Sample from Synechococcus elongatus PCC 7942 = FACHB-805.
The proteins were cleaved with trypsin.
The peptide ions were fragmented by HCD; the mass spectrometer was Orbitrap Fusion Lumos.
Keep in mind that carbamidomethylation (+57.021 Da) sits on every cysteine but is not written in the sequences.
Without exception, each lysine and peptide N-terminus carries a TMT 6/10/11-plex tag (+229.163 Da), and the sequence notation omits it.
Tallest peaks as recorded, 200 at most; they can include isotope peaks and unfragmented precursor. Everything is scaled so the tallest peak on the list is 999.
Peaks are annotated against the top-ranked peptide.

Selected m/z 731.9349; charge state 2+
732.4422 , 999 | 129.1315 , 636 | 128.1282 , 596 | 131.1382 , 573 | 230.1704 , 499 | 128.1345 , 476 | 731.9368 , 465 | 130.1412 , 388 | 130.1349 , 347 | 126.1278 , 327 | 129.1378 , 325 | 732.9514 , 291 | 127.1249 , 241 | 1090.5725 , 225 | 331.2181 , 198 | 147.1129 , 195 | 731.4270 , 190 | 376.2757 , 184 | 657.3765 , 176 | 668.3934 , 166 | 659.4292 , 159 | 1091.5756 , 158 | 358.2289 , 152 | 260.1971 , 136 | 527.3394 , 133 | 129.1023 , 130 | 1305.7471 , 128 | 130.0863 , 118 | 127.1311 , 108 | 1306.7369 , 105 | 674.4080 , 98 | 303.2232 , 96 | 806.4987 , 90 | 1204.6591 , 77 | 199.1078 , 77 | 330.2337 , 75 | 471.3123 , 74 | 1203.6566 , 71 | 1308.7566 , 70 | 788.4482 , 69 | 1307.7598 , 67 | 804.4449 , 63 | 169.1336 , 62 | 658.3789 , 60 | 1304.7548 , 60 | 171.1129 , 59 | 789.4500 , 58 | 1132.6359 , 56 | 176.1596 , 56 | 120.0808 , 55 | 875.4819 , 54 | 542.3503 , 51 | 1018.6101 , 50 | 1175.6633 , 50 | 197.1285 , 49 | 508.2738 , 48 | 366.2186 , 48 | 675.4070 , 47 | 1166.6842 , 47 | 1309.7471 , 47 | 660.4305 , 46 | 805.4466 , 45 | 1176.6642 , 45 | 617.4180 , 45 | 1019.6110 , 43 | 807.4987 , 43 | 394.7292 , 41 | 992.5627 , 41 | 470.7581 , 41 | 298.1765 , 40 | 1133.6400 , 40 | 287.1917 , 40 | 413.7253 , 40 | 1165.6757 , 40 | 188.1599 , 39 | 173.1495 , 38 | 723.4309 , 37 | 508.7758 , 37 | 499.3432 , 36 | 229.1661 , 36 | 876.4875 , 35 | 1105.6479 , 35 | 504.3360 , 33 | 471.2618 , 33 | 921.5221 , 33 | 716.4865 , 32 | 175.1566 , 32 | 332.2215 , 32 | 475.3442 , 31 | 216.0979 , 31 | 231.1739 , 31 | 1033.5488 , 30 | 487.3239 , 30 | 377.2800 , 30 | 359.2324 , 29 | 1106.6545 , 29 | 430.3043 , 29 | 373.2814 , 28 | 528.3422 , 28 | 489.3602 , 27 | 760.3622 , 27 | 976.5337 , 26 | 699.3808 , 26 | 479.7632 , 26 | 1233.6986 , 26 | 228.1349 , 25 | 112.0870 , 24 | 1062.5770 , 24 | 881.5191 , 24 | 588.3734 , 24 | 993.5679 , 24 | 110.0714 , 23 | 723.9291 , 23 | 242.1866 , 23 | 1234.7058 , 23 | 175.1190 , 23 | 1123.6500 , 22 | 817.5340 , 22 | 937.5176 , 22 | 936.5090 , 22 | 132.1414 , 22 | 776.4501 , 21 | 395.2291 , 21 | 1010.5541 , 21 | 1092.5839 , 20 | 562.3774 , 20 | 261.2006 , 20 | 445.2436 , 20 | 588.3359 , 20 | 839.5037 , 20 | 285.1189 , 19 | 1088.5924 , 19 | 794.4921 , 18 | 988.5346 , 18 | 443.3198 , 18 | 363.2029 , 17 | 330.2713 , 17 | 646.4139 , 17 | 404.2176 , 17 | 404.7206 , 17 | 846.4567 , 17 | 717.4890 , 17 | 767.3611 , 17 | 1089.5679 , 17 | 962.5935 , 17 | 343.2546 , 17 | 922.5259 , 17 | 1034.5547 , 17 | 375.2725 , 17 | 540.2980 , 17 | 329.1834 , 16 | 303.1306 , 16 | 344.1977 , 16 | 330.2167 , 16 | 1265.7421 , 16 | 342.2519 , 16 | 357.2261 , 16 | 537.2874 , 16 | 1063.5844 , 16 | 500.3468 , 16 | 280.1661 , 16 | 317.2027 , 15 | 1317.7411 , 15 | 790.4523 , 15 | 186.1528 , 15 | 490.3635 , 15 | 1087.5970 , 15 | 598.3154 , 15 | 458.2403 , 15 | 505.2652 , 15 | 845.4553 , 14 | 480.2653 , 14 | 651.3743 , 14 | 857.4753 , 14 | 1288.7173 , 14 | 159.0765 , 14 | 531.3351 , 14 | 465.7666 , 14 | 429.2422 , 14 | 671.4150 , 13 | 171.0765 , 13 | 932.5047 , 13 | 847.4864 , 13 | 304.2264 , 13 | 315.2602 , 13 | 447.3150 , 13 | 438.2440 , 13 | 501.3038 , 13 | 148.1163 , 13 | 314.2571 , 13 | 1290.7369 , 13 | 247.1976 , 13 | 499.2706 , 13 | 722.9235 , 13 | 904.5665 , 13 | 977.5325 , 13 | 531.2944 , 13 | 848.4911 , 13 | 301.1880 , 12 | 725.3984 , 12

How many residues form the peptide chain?
It has 9 residues.

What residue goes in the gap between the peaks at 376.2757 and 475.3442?
The interval measures 99.0685 and matches valine (V), residue mass 99.0684.

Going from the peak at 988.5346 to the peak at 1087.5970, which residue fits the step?
Measured gap 99.0624 versus residue mass 99.0684: a match to valine (V).

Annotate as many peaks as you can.
y1 +K 376.28, y2 +V 475.34, y3 +S 562.38, y4 +P 659.43, y4++ 330.22, y5 +F 806.50, y6 +D 921.52, y7 +A 992.56, y8 +L 1105.65, b1 +Q 358.23, b2 +L 471.31, b3 +A 542.35, b4 +D 657.38, b5 +F 804.44, b7 +PS 988.53, b8 +V 1087.60, a1 330.23, a2 443.32, a5 776.45, p-NH3++ 723.43, p++ 731.94, F immonium 120.08, cleaved tag 230.17, reporter ion 126.13, reporter ion 127.12, reporter ion 127.13, reporter ion 128.13, reporter ion 128.13, reporter ion 129.13, reporter ion 129.14, reporter ion 130.13, reporter ion 130.14, reporter ion 131.14, reporter ion 13C 132.14, cleaved tag 13C 231.17, b1 13C 359.23, y1 13C 377.28, b4 13C 658.38, y4 13C 660.43, p-NH3++ 13C 723.93, b5 13C 805.45, y5 13C 807.50, y6 13C 922.53, y7 13C 993.57, b8 13C 1088.59, y8 13C 1106.65

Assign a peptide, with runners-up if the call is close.
QLADFPSVK
Match probability: 0.99

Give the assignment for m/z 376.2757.
The peak at m/z 376.2757 belongs to y1, i.e. the last residue (K), charge 1+.

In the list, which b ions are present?
b1, b2, b3, b4, b5, b7 and b8.

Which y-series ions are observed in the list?
y1, y2, y3, y4, y5, y6, y7 and y8.

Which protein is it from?
AB hydrolase-1 domain-containing protein (Synpcc7942_0234, Q31RQ3), residues 286 to 294.